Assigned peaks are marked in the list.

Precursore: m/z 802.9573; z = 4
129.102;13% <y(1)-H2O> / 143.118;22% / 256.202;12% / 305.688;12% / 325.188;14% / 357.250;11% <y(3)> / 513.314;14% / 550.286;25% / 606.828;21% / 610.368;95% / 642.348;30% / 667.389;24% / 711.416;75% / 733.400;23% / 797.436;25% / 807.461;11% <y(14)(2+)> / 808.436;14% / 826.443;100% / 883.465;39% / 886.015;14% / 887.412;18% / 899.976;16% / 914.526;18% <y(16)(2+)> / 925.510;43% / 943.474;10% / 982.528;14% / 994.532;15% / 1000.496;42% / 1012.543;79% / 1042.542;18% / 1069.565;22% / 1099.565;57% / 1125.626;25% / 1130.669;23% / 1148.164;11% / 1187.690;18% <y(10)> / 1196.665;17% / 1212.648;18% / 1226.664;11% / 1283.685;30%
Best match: IIQTAQTTPVQTVTIVQQAPLGQH(cam)QLPIK
Confidence: doubtful
Other contenders: none found
Measured neutral mass: 3207.800 Da

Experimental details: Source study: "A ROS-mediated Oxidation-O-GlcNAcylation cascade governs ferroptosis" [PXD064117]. Species: Homo sapiens. Experimental condition: material: immunoprecipitated FOXK2 protein; extract: FOXK2 immunoprecipitation, S-Trap digest. The enzyme used for digestion was trypsin. Mass spectrometer: Orbitrap Fusion Lumos. Fragmentation method: HCD.